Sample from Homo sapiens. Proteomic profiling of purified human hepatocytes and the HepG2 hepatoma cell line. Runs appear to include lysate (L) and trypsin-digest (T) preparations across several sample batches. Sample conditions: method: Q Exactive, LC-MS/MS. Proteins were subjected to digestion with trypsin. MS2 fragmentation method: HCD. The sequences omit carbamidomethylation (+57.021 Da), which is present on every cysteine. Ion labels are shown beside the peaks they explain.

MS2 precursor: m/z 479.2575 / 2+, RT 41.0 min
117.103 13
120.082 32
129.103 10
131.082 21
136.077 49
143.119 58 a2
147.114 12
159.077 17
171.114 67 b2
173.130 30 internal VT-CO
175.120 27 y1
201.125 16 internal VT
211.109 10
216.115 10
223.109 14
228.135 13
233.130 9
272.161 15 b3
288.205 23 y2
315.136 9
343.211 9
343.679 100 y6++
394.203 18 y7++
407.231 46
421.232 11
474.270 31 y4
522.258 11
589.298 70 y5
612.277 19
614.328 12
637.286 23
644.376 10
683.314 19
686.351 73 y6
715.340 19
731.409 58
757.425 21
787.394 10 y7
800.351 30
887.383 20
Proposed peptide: AVTPN(+0.98)GEIR (confidence 0.99)
Modified residues: deamidation on N5
Molecular formula: C40H68N12O15
Mass error: +8.1 ppm
Order taken from the database: A1-V2, G6-E7